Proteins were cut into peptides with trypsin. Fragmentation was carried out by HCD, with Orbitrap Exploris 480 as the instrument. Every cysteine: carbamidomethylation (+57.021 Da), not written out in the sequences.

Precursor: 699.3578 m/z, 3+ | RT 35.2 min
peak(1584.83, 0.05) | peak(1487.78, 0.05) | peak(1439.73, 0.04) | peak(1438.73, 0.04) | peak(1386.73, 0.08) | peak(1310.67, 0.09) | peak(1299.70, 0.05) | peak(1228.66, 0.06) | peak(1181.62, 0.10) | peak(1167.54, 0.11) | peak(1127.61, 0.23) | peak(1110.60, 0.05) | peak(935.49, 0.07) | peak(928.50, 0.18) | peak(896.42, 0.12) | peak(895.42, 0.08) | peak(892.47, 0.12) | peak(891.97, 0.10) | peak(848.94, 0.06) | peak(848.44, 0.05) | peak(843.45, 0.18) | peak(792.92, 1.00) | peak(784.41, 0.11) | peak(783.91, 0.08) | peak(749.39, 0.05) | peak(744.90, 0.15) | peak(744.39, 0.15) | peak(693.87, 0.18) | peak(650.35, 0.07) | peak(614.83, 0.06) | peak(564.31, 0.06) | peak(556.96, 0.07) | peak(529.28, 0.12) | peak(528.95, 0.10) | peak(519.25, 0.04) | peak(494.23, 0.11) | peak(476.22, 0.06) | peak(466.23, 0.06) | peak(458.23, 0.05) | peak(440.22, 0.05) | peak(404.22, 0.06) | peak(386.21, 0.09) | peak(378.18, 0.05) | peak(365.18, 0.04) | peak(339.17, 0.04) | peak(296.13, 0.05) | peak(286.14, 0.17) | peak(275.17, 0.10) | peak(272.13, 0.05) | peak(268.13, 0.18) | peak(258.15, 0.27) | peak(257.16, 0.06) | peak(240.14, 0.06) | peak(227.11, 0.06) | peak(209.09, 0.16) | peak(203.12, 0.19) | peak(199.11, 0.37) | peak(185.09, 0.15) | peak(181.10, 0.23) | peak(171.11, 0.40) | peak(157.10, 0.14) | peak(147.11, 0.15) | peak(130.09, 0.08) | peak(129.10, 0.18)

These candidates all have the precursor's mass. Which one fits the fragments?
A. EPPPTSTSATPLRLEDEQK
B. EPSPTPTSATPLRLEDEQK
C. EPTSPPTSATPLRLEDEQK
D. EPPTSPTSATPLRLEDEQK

Best fit: B
Matched b and y fragment ions: 16 for A, 20 for B, 18 for C and 18 for D.

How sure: 0.99
Peaks accounted for: y1 147.11, y2 275.17, y3 404.22, y4 519.25, y9 1127.61, y9 2+ 564.31, y10 1228.66, y10 2+ 614.83, y11 1299.70, y11 2+ 650.35, y12 1386.73, y12 2+ 693.87, y13 1487.78, y13 2+ 744.39, y14 1584.83, y14 2+ 792.92, y15 2+ 843.45, y16 2+ 891.97, y17 2+ 935.49, b2 227.11, y1-H2O 129.10, y1-NH3 130.09, y2-H2O 257.16, y2-NH3 258.15, y3-H2O 386.21, y14-H2O 2+ 783.91, y14-NH3 2+ 784.41, b2-H2O 209.09, b3-H2O 296.13, b5-H2O 494.23, a2 199.11, a3 286.14, int(PS-CO) 157.10, int(PS) 185.09, int(PTSAT) 458.23, y13 2+ M+1 744.90, y16 2+ M+1 892.47